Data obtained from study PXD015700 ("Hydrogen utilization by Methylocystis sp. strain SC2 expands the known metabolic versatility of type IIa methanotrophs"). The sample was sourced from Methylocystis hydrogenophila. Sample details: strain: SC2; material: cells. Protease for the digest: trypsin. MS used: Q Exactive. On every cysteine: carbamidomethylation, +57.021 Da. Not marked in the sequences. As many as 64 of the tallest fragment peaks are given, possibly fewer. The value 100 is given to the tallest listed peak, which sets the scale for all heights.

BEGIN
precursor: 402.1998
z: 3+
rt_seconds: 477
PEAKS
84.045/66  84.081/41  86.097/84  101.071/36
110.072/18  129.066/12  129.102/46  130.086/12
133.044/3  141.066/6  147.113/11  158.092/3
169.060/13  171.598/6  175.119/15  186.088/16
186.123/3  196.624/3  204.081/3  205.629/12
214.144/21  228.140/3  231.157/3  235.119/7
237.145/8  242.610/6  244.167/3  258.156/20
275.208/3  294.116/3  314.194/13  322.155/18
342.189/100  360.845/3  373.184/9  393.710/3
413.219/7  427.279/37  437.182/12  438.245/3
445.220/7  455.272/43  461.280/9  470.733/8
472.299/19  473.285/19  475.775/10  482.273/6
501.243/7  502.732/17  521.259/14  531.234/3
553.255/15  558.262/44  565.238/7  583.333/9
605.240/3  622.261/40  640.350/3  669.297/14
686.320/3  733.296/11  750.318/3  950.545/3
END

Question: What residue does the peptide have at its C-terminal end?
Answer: R, that is, arginine.

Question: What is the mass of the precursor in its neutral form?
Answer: It is 1203.578 Da, since (m/z − 1.00728) × 3 gives that value.

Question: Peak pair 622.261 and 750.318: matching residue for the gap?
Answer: The peaks are 128.057 apart, matching glutamine (Q) with residue mass 128.059.

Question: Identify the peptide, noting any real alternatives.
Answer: RGQIQGQDM[Oxidation]R
Assignment confidence: very strong, 99%

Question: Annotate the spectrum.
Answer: y1 (175.119) | y2 (322.155) | y3 (437.182) | y4 (565.238) | y5 (622.261) | y6 (750.318) | b3 (342.189) | b3++ (171.598) | b4 (455.272) | b4++ (228.140) | b5 (583.333) | b6 (640.350) | y1-NH3 (158.092) | y2-CH4SO (258.156) | y3-CH4SO (373.184) | y4-CH4SO (501.243) | y5-CH4SO (558.262) | y5-NH3 (605.240) | y6-CH4SO (686.320) | y6-NH3 (733.296) | b4-NH3 (438.245) | a3 (314.194) | a4 (427.279) | immonium Q-NH3 (84.045) | immonium L/I (86.097) | immonium Q (101.071)